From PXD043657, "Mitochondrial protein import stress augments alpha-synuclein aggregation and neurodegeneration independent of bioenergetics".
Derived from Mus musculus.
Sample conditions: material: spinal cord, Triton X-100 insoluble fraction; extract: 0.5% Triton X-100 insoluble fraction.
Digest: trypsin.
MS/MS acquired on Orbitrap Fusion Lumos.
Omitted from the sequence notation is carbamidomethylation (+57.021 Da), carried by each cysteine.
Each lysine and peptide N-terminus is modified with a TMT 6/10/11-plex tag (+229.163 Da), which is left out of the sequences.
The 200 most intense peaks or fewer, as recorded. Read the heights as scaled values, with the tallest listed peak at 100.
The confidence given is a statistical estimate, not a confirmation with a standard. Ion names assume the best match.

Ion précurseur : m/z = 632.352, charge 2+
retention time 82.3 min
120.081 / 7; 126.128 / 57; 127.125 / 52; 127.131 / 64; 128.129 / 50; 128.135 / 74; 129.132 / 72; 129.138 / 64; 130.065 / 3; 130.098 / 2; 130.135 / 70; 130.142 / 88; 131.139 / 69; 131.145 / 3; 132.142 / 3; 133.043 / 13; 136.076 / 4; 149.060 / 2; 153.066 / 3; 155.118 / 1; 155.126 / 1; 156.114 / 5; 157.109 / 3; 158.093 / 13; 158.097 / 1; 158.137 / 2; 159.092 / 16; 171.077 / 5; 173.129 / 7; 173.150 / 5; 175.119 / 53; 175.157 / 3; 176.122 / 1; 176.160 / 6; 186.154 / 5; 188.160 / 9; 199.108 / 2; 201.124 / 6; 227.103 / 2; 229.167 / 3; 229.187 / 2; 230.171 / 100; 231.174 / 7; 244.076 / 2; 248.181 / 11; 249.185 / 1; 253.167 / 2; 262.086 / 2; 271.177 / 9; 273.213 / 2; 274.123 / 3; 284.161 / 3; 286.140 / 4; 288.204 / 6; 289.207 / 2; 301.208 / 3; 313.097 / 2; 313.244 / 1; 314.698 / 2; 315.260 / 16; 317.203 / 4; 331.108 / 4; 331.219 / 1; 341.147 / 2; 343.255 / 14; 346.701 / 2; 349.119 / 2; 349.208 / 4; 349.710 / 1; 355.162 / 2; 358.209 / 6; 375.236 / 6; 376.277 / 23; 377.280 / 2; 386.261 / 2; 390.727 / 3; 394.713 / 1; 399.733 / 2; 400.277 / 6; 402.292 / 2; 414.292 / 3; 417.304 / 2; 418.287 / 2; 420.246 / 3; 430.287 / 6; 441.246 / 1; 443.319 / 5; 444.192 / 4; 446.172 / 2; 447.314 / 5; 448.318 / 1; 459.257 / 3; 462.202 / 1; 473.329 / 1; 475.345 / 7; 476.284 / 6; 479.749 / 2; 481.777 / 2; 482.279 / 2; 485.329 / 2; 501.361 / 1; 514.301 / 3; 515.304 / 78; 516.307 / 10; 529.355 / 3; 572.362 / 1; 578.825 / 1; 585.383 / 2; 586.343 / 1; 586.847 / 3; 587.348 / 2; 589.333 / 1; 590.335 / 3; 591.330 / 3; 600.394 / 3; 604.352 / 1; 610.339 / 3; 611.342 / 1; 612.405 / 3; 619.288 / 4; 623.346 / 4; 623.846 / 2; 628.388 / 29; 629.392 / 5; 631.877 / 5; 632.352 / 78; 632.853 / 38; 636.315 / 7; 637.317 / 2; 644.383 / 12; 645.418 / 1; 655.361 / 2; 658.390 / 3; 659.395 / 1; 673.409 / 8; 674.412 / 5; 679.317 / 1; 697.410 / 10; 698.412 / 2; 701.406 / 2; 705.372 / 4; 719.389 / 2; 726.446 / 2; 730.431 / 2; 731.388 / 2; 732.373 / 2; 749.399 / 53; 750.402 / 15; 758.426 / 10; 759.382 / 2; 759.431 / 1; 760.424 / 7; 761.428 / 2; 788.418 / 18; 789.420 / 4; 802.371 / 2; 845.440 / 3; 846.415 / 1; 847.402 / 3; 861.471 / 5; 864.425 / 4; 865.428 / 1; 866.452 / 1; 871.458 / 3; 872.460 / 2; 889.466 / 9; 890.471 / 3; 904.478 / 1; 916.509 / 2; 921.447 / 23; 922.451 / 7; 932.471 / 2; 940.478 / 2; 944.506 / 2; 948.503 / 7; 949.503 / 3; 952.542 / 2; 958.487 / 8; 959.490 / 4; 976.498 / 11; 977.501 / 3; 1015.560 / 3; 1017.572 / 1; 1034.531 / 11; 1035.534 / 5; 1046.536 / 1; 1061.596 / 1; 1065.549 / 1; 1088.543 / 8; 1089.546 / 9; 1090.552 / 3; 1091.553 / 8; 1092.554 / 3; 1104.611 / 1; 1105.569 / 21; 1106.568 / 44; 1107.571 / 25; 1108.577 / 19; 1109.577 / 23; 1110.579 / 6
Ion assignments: y1 (175.119); y2 (288.204); y3 (375.236); y4 (476.284); y5 (636.315); y6 (749.399); y7 (864.425); y8 (921.447); b1 (343.255); b2 (400.277); b3 (515.304); b4 (628.388); b5 (788.418); b6 (889.466); b7 (976.498); y1-H2O (157.109); y1-NH3 (158.093); y2-NH3 (271.177); y3-NH3 (358.209); y4-NH3 (459.257); y5-NH3 (619.288); y6-H2O (731.388); y6-NH3 (732.373); y7-H2O (846.415); y7-NH3 (847.402); b6-H2O (871.458); b7-H2O (958.487); a1 (315.260); a4 (600.394); a5 (760.424); a6 (861.471); a7 (948.503); precursor-H2O^2+ (623.346); precursor^2+ (632.352); internal SL-CO (173.129); internal SL (201.124); internal CT-H2O (244.076); internal CT (262.086); internal IC (274.123); internal GDI (286.140); internal CTS-H2O (331.108); internal CTS (349.119); internal GDIC (446.172); internal ICTS (462.202); C(cam) immonium (133.043); intact tag (230.171); reporter (126.128); reporter (127.125); reporter (127.131); reporter (128.129); reporter (128.135); reporter (129.132); reporter (129.138); reporter (130.135); reporter (130.142); reporter (131.139); reporter (131.145); reporter isotope (132.142); y1 isotope (176.122); intact tag isotope (231.174); y2 isotope (289.207); b3 isotope (516.307); precursor-H2O^2+ isotope (623.846); b4 isotope (629.392); precursor^2+ isotope (632.853); y5 isotope (637.317); y6 isotope (750.402); a5 isotope (761.428); b5 isotope (789.420); y7 isotope (865.428); b6-H2O isotope (872.460); b6 isotope (890.471); y8 isotope (922.451); a7 isotope (949.503); b7-H2O isotope (959.490); b7 isotope (977.501)
Sequence: LGDICTSLR - firm
Modified residues: only the fixed ones | Chemical formula: C50[13C]4H95N14[15N]O17S | Monoisotopic mass: 1262.6856 Da | Intensity explained: 73% | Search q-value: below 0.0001 | From protein: Synaptotagmin-2 (Syt2, P46097)